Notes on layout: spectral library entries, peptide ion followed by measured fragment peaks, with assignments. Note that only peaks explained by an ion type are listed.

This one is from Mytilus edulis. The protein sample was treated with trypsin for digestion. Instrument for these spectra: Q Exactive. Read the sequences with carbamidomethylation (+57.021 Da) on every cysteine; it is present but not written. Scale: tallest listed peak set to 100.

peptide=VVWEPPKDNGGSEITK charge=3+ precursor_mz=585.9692
129.1019 45 y1-H2O
130.0859 16 y1-NH3
147.1122 24 y1
159.0911 33 imm(W)
171.1488 33 a2
199.1432 12 b2
226.1540 4 int(PK)
248.1598 20 y2
288.1334 8 int(WE-CO)
316.1281 15 int(WE)
361.2445 4 y3
573.2942 28 y11++
621.8184 100 y12++
677.3386 11 y13-H2O++
677.8320 9 y13-NH3++
805.4057 9 y8
902.4183 4 y9-H2O
920.4303 13 y9
1048.5269 4 y10
1145.5793 13 y11
1242.6256 12 y12
Estimated probability: 99%

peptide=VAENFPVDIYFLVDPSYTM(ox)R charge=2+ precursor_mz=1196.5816
171.1121 5 b2
175.1186 6 y1
297.1203 3 int(AEN-H2O)
312.1543 22 int(PVD)
315.1295 6 int(AEN)
425.2382 8 int(PVDI)
462.1978 4 int(AENF)
561.2667 7 b5
706.3479 100 y6-CH4SO
770.3472 73 y6
821.3806 14 y7-CH4SO
885.3826 14 y7
984.4406 14 y8
1097.5310 8 y9
1180.6053 5 y10-CH4SO
1244.6112 5 y10
1407.6595 12 y11
1520.7328 5 y12
1767.8859 27 y15-CH4SO
1768.8907 47 y15-CH4SO iso1
1831.8882 8 y15
Estimated probability: 99%

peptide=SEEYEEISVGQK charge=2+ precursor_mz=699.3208
101.0709 8 imm(Q)
102.0547 23 imm(E)
129.1018 36 y1-H2O
130.0856 14 y1-NH3
136.0751 88 imm(Y)
147.1123 22 y1
173.1279 8 int(IS-CO)
189.0863 95 a2
199.0711 12 b2-H2O
201.1224 9 int(IS)
217.0810 100 b2
241.0805 10 int(EE-H2O)
257.1592 9 y2-H2O
258.1439 10 y2-NH3
259.0924 21 int(EE)
265.1171 31 int(EY-CO)
275.1022 8 int(EY-H2O)
275.1699 9 y2
293.1124 28 int(EY)
328.1130 11 b3-H2O
332.1917 50 y3
346.1232 42 b3
404.1444 11 int(EEY-H2O)
422.1530 16 int(EEY)
431.2594 25 y4
518.2913 71 y5
631.3749 36 y6
760.4171 41 y7
871.4467 12 y8-H2O
889.4601 39 y8
1052.5244 34 y9
1163.5433 9 y10-H2O
1181.5664 22 y10
Estimated probability: 90%

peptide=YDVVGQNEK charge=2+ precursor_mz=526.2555
84.0445 10 imm(E-H2O)
84.0808 28 imm(K-NH3)
87.0554 2 imm(N)
88.0392 2 imm(D)
101.0709 10 imm(Q)
102.0546 9 imm(E)
129.1018 30 y1-H2O
130.0855 8 y1-NH3
136.0751 100 imm(Y)
147.1121 13 y1
171.1481 9 int(VV-CO)
186.0864 5 int(GQ)
199.1431 2 int(VV)
215.1022 2 int(DV)
216.0973 2 int(NE-CO)
244.0913 5 int(NE)
251.1016 30 a2
258.1440 10 y2-H2O
276.1549 5 y2
279.0962 62 b2
285.1536 4 int(VGQ)
300.1277 2 int(GQN)
373.1703 6 y3-NH3
378.1629 12 b3
390.1978 14 y3
399.1960 2 int(VGQN)
429.1706 3 int(GQNE)
501.2296 7 y4-NH3
518.2552 2 y4
558.2490 7 y5-NH3
575.2754 51 y5
657.3158 4 y6-NH3
674.3434 42 y6
773.4125 22 y7
888.4382 11 y8
Estimated probability: 99%